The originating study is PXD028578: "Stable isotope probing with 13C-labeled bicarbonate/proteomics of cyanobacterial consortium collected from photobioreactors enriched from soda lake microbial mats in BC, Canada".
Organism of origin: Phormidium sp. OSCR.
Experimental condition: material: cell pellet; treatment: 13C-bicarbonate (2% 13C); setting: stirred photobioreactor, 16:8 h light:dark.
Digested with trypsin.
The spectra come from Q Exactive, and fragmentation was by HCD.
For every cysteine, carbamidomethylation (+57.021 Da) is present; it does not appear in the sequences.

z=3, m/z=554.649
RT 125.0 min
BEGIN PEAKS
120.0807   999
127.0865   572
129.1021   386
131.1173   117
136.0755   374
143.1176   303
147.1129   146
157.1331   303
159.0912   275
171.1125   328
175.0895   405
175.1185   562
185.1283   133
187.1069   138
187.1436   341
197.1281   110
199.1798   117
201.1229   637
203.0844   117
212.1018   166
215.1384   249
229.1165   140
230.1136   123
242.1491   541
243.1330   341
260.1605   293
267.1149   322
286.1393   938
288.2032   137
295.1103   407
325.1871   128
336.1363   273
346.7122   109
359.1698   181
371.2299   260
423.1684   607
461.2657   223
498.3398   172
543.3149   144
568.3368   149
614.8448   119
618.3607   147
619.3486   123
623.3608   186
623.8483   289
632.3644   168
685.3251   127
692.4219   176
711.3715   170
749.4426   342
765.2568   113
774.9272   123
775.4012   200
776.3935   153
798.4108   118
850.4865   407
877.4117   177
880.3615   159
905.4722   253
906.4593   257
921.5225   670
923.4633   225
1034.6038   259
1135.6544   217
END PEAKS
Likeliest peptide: LGDIQTIATGHGPILR
Estimated confidence: near certain
Modified residues: none; Matched intensity: 35%; Bonds covered: 13 of 15; Residues whose order the peaks leave open: H11-G12, P13-I14
Annotation: a2 (143.1176), b2 (171.1125), y1 (175.1185), internal ATG-H2O (212.1018), internal ATG (230.1136), b3 (286.1393), y2 (288.2032), y6 2+ (346.7122), y9 2+ (461.2657), y4 (498.3398), y11 2+ (568.3368), y12-H2O 2+ (623.3608), y12-NH3 2+ (623.8483), y12 2+ (632.3644), y6 (692.4219), y7 (749.4426), y15 2+ (774.9272), y8 (850.4865), y9 (921.5225), y10 (1034.6038), y11 (1135.6544)